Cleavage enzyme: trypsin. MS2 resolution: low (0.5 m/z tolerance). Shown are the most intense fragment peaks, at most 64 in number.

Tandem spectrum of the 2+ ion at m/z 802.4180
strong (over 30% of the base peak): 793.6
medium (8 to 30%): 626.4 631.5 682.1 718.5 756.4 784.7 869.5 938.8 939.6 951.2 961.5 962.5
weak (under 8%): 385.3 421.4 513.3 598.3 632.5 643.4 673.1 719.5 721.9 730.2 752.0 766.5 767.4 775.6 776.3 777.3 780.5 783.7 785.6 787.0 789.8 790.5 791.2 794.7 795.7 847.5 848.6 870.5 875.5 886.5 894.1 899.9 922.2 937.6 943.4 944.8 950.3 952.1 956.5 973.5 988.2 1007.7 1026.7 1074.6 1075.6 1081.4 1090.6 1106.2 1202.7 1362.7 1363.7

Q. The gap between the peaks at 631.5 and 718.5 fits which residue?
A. The gap comes to 87.0. The residue that fits is serine (S), residue mass 87.0.

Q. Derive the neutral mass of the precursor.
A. The calculation (m/z − 1.00728) × 2 returns 1602.821 Da.

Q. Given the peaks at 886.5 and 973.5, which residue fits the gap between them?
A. The difference is 87.0, which corresponds to serine (S), residue mass 87.0.

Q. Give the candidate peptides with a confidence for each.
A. QIC[+57.0215]QINESPIFVR, 99%

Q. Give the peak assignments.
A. 793.6 [parent-18(2+)], 961.5 [y8], 718.5 [y6], 631.5 [y5], 682.1 [y11(2+)], 626.4 [b5-17], 962.5 [y8 13C], 869.5 [b7-17], 1074.6 [y9], 847.5 [y7], 513.3 [b4-17], 421.4 [y3], 1362.7 [y11], 973.5 [b8], 956.5 [b8-17], 1075.6 [y9 13C], 632.5 [y5 13C], 719.5 [y6 13C], 643.4 [b5], 886.5 [b7], 1202.7 [y10], 385.3 [b3-17], 848.6 [y7 13C], 870.5 [b7-17 13C], 1363.7 [y11 13C]

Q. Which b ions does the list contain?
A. b5, b7 and b8.